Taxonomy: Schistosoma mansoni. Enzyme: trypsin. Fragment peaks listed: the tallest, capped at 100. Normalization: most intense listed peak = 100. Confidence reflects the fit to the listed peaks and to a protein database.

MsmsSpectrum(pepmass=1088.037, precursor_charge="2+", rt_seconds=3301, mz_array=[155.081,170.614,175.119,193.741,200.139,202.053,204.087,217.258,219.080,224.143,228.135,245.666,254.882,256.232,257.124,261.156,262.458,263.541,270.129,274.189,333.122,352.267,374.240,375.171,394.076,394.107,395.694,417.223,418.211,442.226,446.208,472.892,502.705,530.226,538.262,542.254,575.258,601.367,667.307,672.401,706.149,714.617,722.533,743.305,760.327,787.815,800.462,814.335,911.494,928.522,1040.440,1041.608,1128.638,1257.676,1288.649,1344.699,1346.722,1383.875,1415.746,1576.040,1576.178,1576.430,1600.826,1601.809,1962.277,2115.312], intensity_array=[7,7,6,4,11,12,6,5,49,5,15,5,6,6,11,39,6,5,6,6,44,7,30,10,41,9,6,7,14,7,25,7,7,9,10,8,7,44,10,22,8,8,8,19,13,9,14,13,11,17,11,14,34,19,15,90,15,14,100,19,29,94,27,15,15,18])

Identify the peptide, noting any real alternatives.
{"AM(+15.99)NLENAASESIQQANLLNK": 0.99}

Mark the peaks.
| m/z | ion |
|---|---|
| 261.156 | y2 |
| 374.240 | y3 |
| 601.367 | y5 |
| 672.401 | y6 |
| 800.462 | y7 |
| 928.522 | y8 |
| 1041.608 | y9 |
| 1128.638 | y10 |
| 1257.676 | y11 |
| 1344.699 | y12 |
| 1415.746 | y13 |
| 1600.826 | y15 |
| 219.080 | b2 |
| 333.122 | b3 |
| 446.208 | b4 |
| 760.327 | b7 |
| 911.494 | y8-NH3 |
| 155.081 | b2-CH4SO |
| 743.305 | b7-NH3 |
| 814.335 | b8-NH3 |
| 418.211 | a4 |
| 200.139 | int(NL-CO) |
| 228.135 | int(NL) |
| 257.124 | int(QQ) |
| 375.171 | int(M(+15.99)NL) |

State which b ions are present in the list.
b2, b3, b4 and b7.

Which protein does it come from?
Myb domain-containing protein (A0A3Q0KHA3), residues 116 to 135.